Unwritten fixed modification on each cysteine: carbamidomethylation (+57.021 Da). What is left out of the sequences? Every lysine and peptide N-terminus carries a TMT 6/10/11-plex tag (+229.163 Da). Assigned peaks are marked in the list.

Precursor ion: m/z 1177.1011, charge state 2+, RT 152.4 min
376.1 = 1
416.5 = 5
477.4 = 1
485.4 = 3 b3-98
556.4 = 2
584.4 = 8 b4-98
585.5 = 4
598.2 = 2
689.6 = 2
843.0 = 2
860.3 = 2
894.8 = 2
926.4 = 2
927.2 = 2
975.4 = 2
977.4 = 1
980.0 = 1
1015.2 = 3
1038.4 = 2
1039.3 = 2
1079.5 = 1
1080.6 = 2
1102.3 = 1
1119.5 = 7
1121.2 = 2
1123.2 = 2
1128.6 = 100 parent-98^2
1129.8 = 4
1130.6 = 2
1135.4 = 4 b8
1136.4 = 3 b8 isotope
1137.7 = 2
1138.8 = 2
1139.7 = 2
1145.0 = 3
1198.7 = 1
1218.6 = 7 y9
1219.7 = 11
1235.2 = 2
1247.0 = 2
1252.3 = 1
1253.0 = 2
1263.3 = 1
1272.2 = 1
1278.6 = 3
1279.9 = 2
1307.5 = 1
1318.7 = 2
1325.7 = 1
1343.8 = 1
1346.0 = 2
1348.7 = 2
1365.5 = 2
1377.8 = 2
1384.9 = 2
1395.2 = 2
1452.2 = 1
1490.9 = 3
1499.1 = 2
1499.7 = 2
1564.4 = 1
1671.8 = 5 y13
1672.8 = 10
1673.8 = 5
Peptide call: ADS(+79.97)VPNLEPSEESLVTK
Reliability: high, 98%
Runners-up: none found
Chemical formula: C93[13C]8H168N21[15N]2O38P | Precursor mass error: +0.4 ppm | Explained intensity: 49% | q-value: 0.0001 | Protein: Endoplasmic reticulum junction formation protein lunapark (Lnpk, Q7TQ95) | Protein's organism: Mus musculus | Precursor neutral mass: 2352.188 Da

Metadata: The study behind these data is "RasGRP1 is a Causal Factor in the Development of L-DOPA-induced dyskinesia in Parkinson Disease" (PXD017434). The origin of the sample is Mus musculus. The sample: material: striatum; treatment: L-DOPA; extract: phosphopeptide enrichment (Fe-NTA). Digestion of the proteins employed trypsin. Instrument: Orbitrap Fusion; fragmentation: CID. Low-resolution MS/MS; allow 0.5 m/z on fragment masses.